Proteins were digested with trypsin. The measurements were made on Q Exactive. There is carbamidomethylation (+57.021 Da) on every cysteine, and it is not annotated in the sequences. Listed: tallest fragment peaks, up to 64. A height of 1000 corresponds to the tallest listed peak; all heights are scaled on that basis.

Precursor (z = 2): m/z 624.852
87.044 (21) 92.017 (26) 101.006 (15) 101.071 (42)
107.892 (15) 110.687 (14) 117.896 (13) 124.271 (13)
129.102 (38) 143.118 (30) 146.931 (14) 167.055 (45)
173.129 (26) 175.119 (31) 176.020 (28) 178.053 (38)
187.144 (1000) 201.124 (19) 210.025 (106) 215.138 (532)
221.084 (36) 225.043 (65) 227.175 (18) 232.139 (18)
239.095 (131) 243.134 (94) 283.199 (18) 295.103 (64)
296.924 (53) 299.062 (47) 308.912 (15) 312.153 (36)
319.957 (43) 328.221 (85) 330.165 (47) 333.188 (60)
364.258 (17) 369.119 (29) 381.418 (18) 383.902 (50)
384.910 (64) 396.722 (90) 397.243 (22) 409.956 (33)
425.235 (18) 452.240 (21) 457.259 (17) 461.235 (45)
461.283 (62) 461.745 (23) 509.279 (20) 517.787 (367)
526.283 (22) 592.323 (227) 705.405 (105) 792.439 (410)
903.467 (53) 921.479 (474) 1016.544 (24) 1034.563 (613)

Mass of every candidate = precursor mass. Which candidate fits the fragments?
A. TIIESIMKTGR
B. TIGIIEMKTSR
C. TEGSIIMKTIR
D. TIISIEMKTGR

TIIESIMKTGR, option A.

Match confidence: 99%
Ion assignments:
173.13 int. SI-CO
175.12 y1
187.14 a2
201.12 int. SI
215.14 b2
227.18 int. II
232.14 y2
243.13 int. IE
312.15 int. IES-H2O
328.22 b3
330.17 int. IES
333.19 y3
396.72 y7++
452.24 y8-H2O++
457.26 b4
461.28 y4
509.28 b9++
517.79 y9++
526.28 b5-H2O
592.32 y5
705.41 y6
792.44 y7
903.47 y8-H2O
921.48 y8
1016.54 y9-H2O
1034.56 y9